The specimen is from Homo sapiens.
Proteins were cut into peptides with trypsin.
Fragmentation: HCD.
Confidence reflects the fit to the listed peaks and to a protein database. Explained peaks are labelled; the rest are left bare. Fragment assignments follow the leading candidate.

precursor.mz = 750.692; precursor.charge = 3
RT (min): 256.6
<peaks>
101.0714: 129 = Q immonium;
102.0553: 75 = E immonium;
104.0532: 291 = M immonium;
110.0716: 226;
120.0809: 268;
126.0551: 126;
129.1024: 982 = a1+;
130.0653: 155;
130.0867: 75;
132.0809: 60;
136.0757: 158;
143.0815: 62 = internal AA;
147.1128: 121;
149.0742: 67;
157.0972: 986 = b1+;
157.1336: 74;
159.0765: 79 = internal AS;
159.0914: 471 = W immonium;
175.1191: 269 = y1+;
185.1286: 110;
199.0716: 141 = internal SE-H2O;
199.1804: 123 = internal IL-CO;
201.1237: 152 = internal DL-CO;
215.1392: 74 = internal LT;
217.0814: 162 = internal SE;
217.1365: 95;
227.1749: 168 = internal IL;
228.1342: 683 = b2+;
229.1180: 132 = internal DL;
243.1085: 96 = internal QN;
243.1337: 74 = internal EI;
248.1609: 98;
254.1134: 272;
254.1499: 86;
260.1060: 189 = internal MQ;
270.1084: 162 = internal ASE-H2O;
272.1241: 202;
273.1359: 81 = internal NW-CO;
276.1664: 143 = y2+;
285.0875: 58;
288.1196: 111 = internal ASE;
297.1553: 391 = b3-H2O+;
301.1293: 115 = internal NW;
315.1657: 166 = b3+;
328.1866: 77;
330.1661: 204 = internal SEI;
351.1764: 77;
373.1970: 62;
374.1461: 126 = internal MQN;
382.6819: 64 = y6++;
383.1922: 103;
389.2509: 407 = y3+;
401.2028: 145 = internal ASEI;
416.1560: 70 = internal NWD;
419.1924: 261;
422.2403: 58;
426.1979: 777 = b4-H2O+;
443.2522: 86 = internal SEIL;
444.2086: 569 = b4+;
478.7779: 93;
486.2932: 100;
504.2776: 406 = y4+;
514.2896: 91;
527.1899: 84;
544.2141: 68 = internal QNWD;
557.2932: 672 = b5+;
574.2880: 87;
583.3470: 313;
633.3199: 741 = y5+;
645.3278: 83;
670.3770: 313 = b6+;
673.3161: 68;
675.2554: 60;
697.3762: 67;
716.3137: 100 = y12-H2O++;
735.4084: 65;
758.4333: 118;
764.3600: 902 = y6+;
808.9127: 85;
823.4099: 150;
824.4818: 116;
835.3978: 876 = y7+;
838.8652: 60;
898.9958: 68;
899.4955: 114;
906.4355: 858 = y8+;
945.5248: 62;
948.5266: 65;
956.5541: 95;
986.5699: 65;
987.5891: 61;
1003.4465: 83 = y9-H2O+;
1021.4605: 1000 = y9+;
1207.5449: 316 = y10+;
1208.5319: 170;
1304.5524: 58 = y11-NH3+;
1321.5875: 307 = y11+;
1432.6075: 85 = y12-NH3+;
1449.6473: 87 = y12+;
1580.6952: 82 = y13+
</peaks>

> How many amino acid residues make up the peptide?
Its length is 19 residues.

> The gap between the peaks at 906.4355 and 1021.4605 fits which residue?
The step is 115.0250; aspartate (D) has residue mass 115.0269 and matches it.

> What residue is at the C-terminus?
Arginine [R].

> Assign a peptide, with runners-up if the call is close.
[+43.0058]-LASEILMQNWDAAMEDLTR
Estimated confidence: firm

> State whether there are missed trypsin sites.
There are none.

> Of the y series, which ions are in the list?
y1, y2, y3, y4, y5, y6, y7, y8, y9, y10, y11, y12 and y13.

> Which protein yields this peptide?
Eukaryotic translation initiation factor 3 subunit E (EIF3E, P60228), residues 173 to 191.